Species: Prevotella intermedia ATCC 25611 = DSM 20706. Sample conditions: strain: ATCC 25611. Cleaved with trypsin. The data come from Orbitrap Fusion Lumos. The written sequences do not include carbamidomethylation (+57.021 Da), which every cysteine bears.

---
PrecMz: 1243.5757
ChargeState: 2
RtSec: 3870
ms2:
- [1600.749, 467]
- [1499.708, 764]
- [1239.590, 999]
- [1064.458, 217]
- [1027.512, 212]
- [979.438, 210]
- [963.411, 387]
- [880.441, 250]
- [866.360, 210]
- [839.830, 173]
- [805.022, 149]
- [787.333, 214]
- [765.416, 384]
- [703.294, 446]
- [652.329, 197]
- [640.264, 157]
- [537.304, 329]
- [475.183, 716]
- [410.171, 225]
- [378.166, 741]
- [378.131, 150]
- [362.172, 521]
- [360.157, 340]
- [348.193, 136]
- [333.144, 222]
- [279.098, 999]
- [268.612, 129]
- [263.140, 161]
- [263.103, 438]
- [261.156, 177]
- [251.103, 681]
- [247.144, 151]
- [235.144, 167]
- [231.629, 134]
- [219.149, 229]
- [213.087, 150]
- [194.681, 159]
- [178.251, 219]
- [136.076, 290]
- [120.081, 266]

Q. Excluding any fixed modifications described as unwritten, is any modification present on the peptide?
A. None to report.

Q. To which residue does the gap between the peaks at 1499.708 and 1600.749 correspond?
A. Observed difference: 101.041. Matching residue: threonine (T). Residue mass: 101.048.

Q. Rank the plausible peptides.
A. DYVFDFVTPYPDFDIDYLNK
Confidence: 0.99

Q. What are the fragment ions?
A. 120.081 imm. F, 136.076 imm. Y, 213.087 int(PD), 219.149 int(VF-CO), 235.144 int(YV-CO), 247.144 int(VF), 251.103 a(2), 261.156 y(2), 263.103 int(FD), 263.140 int(YV), 279.098 b(2), 348.193 int(FVT), 360.157 b(3)-H2O, 362.172 int(VFD), 378.131 int(DFD), 378.166 b(3), 410.171 int(FDF), 475.183 int(PDFD), 537.304 y(4), 640.264 b(5), 652.329 y(5), 703.294 int(PDFDID), 765.416 y(6), 787.333 b(6), 880.441 y(7), 1027.512 y(8), 1239.590 y(10), 1499.708 y(12), 1600.749 y(13)

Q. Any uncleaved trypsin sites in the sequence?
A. Missed sites: 0.

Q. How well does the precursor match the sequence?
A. Calculated m/z 1243.5756 implies an error of +0.1 ppm.

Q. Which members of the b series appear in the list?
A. b2, b3, b5 and b6.

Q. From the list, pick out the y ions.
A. y2, y4, y5, y6, y7, y8, y10, y12 and y13.